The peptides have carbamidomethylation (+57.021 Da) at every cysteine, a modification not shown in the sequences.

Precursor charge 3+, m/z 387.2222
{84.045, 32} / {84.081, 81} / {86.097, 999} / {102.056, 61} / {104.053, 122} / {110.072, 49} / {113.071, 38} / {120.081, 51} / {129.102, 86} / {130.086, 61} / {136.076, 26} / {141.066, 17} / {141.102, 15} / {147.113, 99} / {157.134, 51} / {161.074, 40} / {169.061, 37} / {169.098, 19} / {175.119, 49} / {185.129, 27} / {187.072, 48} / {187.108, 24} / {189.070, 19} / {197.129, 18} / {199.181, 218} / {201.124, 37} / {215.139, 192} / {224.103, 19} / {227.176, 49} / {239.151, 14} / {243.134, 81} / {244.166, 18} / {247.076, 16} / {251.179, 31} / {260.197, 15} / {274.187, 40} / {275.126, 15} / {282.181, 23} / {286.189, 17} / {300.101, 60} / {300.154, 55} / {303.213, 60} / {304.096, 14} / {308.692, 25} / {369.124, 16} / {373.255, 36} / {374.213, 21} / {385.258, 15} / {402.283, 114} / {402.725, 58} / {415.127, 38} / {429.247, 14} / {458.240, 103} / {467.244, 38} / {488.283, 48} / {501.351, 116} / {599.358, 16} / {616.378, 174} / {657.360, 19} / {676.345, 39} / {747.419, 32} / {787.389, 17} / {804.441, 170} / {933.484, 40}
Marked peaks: 84.045 immonium E-H2O, 84.081 immonium K-NH3, 86.097 immonium L/I, 102.056 immonium E, 104.053 immonium M, 129.102 y(1)-H2O, 130.086 y(1)-NH3, 147.113 y(1), 161.074 int(GM-CO), 169.061 int(EG-H2O), 187.072 int(EG), 189.070 int(GM), 199.181 a(2), 215.139 int(LE-CO), 227.176 b(2), 243.134 int(LE), 247.076 int(MD), 251.179 y(4) 2+, 286.189 y(2)-NH3, 300.154 int(LEG), 303.213 y(2), 304.096 int(GMD), 308.692 y(5) 2+, 374.213 y(6) 2+, 385.258 y(3)-NH3, 402.283 y(3), 402.725 y(7) 2+, 458.240 y(8)-H2O 2+, 467.244 y(8) 2+, 501.351 y(4), 616.378 y(5), 747.419 y(6), 804.441 y(7), 933.484 y(8)
Leading candidate: ILEGMDVVRK
Match confidence: 99%
Mods: none | Monoisotopic mass: 1158.6431 Da | Error: +1.5 ppm | Backbone bonds with an ion: 8 of 9 | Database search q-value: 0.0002 | Protein: Peptidyl-prolyl cis-trans isomerase 5 (cyn-5, P52013) | Location: 157-166 | Neutral mass: 1158.645 Da

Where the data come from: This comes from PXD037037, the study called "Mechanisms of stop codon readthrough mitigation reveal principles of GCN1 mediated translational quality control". The study's record names Caenorhabditis elegans and Homo sapiens. Proteolytic enzyme: trypsin. Instrument: Q Exactive HF, HCD.